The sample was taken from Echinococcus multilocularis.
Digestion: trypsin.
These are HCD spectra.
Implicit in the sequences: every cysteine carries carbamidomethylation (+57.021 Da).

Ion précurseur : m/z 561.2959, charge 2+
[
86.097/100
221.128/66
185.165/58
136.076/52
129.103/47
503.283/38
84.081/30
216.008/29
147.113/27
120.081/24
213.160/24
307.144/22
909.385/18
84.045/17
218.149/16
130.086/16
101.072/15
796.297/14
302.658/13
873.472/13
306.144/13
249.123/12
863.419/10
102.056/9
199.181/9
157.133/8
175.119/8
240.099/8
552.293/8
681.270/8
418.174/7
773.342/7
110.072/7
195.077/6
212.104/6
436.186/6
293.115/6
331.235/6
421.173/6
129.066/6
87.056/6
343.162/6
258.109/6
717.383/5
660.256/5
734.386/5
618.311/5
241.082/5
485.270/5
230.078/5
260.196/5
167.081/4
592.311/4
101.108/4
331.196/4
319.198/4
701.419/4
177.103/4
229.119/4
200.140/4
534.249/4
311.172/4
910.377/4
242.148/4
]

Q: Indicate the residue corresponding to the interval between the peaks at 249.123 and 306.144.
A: A gap of 57.021 fits glycine (G), residue mass 57.021.

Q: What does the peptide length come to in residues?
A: Peptide length = 11 residues.

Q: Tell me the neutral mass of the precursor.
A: Mass (neutral) 1120.577 Da, computed as (m/z − 1.00728) × 2.

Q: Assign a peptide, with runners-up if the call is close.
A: TFGVVDPSTAK
Confidence: confident, 99%

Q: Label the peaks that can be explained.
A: 84.08 imm K-NH3; 101.11 imm K; 120.08 imm F; 129.10 y1-H2O; 130.09 y1-NH3; 147.11 y1; 200.14 y2-H2O; 218.15 y2; 221.13 a2; 249.12 b2; 306.14 b3; 319.20 y3; 485.27 y5-H2O; 503.28 y5; 552.29 prec-H2O 2+; 618.31 y6; 717.38 y7; 873.47 y9
Looks chimeric with: VLLDNMECK, charge 2, m/z 561.27; its peaks: 213.16 b2; 307.14 y2; 436.19 y3; 681.27 y5; 796.30 y6; 909.39 y7